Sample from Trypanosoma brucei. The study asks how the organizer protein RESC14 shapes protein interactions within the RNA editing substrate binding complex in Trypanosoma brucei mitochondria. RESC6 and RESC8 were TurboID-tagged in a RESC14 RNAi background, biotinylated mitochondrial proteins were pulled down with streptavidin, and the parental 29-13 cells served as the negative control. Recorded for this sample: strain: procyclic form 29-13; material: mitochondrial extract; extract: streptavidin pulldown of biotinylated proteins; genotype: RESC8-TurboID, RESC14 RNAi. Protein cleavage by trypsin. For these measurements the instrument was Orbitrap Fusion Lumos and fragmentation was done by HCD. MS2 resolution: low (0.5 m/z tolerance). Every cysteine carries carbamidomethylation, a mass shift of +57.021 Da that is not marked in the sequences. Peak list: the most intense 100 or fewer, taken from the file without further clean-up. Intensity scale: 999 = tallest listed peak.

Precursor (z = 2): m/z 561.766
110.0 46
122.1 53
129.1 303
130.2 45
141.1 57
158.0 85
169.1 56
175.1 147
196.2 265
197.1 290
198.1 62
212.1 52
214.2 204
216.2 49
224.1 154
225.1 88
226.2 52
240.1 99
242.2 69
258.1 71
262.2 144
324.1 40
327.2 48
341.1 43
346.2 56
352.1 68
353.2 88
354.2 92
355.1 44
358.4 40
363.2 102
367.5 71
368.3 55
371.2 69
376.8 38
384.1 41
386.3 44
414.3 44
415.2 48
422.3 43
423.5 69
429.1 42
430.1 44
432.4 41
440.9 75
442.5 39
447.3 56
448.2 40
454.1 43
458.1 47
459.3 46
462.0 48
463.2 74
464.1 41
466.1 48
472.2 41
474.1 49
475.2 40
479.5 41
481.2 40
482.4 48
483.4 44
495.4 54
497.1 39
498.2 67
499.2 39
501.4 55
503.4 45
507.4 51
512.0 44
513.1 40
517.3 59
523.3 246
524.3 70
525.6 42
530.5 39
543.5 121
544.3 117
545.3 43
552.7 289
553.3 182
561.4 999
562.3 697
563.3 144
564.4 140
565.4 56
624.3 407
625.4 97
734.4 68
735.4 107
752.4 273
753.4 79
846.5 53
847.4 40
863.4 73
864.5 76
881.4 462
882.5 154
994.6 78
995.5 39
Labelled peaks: 175.1 y1 | 214.2 a2 | 224.1 b2-H2O | 242.2 b2 | 262.2 y2 | 346.2 y3-NH3 | 353.2 b3-H2O | 354.2 b3-NH3 | 363.2 y3 | 371.2 b3 | 376.8 y6²⁺ | 481.2 b4-H2O | 523.3 y4 | 524.3 y4 M+1 | 552.7 parent-H2O²⁺ | 624.3 y5 | 625.4 y5 M+1 | 734.4 y6-H2O | 735.4 y6-NH3 | 752.4 y6 | 753.4 y6 M+1 | 863.4 y7-H2O | 881.4 y7 | 882.5 y7 M+1 | 994.6 y8 | 995.5 y8 M+1
Likeliest peptide: QLEQTCTSR
How sure: firm, 99%
PTMs: only the fixed ones
Calculated mass: 1121.5135 Da
Intensity explained: 36%
Residues whose order the peaks leave open: none